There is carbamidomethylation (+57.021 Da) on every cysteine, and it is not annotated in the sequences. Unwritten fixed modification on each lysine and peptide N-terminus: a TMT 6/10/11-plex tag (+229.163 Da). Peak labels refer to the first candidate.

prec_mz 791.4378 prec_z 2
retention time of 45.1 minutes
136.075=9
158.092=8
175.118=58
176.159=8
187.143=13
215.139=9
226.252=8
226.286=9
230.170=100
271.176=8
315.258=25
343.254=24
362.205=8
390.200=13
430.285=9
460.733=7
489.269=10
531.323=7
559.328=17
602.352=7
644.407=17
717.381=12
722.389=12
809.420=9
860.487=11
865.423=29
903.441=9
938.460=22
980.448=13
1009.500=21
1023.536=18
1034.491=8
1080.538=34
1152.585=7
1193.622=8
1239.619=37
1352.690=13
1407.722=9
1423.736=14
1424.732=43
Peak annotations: 175.12 y1 +R, 644.41 y6, 860.49 y8 +SE, 1023.54 y9 +Y, 1152.59 y10 +E, 1239.62 y11 +S, 343.25 b1 +I, 430.29 b2 +S, 559.33 b3 +E, 722.39 b4 +Y, 809.42 b5 +S, 938.46 b6 +E, 1009.50 b7 +A, 1080.54 b8 +A, 1193.62 b9 +I, 158.09 y1-NH3, 271.18 y2-NH3, 315.26 a1, 187.14 int. IT-CO, 215.14 int. IT, 136.08 Imm-Y, 230.17 intact tag
Leading candidate: ISEYSEAAITIR (confident)
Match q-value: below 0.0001
Source protein: Probable ATP-dependent RNA helicase DDX46 (DDX46, Q7L014)
Protein positions: 958-969
Taxon: Homo sapiens
Precursor neutral mass: 1580.861 Da
Order taken from the database: T10-I11

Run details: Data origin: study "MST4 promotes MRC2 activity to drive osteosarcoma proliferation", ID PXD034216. Derived from Homo sapiens. Recorded for this sample: strain: SaOS-2; material: osteosarcoma cells; tmt mix: MST4 overexpression and empty vector control, three replicates each. Digestion was done with trypsin. Spectra were acquired by HCD fragmentation; the instrument was Orbitrap Fusion.